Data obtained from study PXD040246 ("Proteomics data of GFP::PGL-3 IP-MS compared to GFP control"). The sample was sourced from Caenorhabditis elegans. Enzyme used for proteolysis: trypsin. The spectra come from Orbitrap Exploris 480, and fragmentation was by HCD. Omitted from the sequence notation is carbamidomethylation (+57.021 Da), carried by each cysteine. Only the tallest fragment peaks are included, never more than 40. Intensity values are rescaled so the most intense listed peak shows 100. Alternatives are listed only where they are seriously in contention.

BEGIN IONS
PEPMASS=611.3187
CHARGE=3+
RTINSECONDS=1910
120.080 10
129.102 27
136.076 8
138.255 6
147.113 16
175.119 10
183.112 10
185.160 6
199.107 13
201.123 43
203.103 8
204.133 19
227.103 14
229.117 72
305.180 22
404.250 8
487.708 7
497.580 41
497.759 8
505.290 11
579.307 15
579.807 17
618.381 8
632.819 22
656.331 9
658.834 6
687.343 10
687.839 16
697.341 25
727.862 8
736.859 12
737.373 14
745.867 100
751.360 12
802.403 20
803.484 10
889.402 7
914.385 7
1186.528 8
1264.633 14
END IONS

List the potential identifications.
IDLPESGSDDGKITVTGK
Confidence in the match: strong

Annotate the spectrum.
129.102 y(1)-H2O | 147.113 y(1) | 199.107 internal PE-CO | 201.123 a(2) | 204.133 y(2) | 227.103 internal PE | 229.117 b(2) | 305.180 y(3) | 404.250 y(4) | 497.580 y(15)^3 | 505.290 y(5) | 618.381 y(6) | 632.819 y(13)^2 | 697.341 y(14)^2 | 736.859 y(15)-H2O^2 | 745.867 y(15)^2 | 802.403 y(16)^2 | 1264.633 y(13)